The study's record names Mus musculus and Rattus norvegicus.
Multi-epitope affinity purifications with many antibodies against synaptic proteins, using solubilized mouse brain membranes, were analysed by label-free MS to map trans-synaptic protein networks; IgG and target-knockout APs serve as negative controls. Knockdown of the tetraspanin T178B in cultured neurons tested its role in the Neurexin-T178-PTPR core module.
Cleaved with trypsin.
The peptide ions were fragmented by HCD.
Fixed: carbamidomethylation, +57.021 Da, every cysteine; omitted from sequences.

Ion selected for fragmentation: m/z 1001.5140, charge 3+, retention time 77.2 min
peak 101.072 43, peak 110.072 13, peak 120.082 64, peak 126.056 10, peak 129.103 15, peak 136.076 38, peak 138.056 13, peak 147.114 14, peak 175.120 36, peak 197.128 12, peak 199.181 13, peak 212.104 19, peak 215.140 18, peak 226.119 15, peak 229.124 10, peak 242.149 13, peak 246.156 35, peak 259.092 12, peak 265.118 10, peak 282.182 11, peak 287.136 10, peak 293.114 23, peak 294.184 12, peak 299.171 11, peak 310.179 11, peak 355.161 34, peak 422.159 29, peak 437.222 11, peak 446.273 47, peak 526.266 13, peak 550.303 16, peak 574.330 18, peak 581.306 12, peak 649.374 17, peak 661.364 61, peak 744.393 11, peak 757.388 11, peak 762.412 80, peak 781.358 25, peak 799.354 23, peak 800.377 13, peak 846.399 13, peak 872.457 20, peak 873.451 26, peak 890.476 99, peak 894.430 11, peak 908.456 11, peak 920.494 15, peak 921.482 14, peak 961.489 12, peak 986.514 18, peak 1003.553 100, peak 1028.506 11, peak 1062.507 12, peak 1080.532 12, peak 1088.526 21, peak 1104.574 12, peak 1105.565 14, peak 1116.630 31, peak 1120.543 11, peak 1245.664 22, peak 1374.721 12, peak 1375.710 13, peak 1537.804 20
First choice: ASQPAADGTPAGLGATVYEEILQTSQSIAR - high, 99%
Mods: none; Elemental formula: C128H208N36O47; Calculated monoisotopic mass: 3001.4993 Da; Precursor error: +7.0 ppm; Taxon: Rattus norvegicus; Residues the ladder does not order: A1-Q3, P4-A6, D7-T9, P10-V17, S27-I28
What each peak is:
| m/z | ion |
|---|---|
| 175.120 | y1 +R |
| 246.156 | y2 +A |
| 446.273 | y4 +SI |
| 574.330 | y5 +Q |
| 661.364 | y6 +S |
| 762.412 | y7 +T |
| 890.476 | y8 +Q |
| 1003.553 | y9 +L |
| 1116.630 | y10 +I |
| 1245.664 | y11 +E |
| 1374.721 | y12 +E |
| 1537.804 | y13 +Y |
| 287.136 | b3 +ASQ |
| 526.266 | b6 +PAA |
| 799.354 | b9 +DGT |
| 744.393 | y7-H2O |
| 872.457 | y8-H2O |
| 873.451 | y8-NH3 |
| 986.514 | y9-NH3 |
| 550.303 | y10-NH3++ |
| 437.222 | b5-H2O |
| 781.358 | b9-H2O |
| 1120.543 | b13-NH3 |
| 226.119 | internal QP |
| 242.149 | internal LQ |
| 259.092 | internal EE |
| 265.118 | internal YE-CO |
| 293.114 | internal YE |
| 299.171 | internal AGLG |
| 355.161 | internal PAAD |
| 422.159 | internal YEE |
| 101.072 | imm Q |
| 136.076 | imm Y |